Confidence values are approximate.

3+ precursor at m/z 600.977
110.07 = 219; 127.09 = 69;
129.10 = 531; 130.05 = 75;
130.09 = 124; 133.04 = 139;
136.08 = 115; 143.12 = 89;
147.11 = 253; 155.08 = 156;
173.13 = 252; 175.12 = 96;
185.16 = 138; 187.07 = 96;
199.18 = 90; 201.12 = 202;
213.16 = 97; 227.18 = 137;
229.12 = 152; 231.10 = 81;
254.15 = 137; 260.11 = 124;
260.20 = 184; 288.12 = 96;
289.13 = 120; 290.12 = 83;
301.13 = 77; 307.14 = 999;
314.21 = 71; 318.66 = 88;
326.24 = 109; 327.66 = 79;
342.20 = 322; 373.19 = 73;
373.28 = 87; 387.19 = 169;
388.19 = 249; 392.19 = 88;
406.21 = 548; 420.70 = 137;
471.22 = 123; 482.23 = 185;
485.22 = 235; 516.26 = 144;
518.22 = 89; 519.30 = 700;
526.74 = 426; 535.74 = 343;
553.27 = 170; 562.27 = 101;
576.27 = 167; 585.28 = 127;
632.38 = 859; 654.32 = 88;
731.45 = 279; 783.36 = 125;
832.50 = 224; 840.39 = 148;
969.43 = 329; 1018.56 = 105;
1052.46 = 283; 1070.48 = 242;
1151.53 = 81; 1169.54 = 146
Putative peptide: KSEHATEGETVILVC[Carbamidomethyl]K
Match confidence: confident, 99%
Calculated mass: 1799.9087 Da
Intensity explained: 82%
Bond coverage: 12 of 15
Organism: Bos taurus
What each peak is:
mz,ion
110.07,imm. H
129.10,y1-H2O
130.09,y1-NH3
133.04,imm. C(cam)
147.11,y1
173.13,internal-TV-CO
185.16,internal-VI-CO
187.07,internal-EG
199.18,internal-IL-CO
201.12,internal-TV
213.16,internal-VI
227.18,internal-IL
231.10,internal-TE
260.11,internal-VC[Carbamidomethyl]
288.12,internal-TEG
289.13,y2-H2O
290.12,y2-NH3
307.14,y2
314.21,internal-TVI
318.66,b6-H2O++
326.24,internal-VIL
327.66,b6++
373.19,internal-LVC[Carbamidomethyl]
387.19,internal-GETV
392.19,b7++
406.21,y3
420.70,b8++
482.23,b4
485.22,b9++
519.30,y4
526.74,b10-H2O++
535.74,b10++
553.27,b5
576.27,b11-H2O++
585.28,b11++
632.38,y5
654.32,b6
731.45,y6
783.36,b7
832.50,y7
840.39,b8
969.43,b9
1018.56,y9
1052.46,b10-H2O
1070.48,b10
1151.53,b11-H2O
1169.54,b11

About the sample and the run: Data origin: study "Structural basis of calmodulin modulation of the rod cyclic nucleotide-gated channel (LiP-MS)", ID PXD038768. This sample is of Bos taurus origin. The sample: material: rod outer segment membranes. The proteins had been digested by trypsin. Instrument and fragmentation method: Orbitrap Exploris 480, HCD.